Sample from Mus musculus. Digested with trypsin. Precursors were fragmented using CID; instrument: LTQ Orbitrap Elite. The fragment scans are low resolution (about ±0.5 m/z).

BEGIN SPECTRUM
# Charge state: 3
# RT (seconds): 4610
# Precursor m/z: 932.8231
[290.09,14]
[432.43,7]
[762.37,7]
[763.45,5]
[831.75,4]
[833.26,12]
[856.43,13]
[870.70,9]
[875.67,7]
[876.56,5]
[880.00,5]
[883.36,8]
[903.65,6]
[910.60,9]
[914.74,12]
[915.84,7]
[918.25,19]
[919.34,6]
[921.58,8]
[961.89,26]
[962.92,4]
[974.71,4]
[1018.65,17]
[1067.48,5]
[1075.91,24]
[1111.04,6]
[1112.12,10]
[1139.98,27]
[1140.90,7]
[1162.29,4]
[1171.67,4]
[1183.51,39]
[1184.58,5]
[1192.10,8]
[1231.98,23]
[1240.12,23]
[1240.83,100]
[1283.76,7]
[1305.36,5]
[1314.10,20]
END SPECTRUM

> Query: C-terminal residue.
K (lysine).

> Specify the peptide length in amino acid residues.
The peptide is 26 residues long.

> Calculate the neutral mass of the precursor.
2795.447 Da, the result of (m/z minus 1.00728) times 3.

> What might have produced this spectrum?
[+57.0215]-IFNSGADLSGITEENAPLKLSQAVHK
ID confidence: 85%

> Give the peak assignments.
y8 (910.60), y15^2 (833.26), y17^2 (918.25), y18^2 (961.89), y20^2 (1075.91), y22^2 (1139.98), y23^2 (1183.51), y24^2 (1240.12), y25^2 (1314.10), b3 (432.43), b7 (762.37), b8 (875.67), b7 isotope (763.45), b8 isotope (876.56)

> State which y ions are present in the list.
y8, y15, y17, y18, y20, y22, y23, y24 and y25.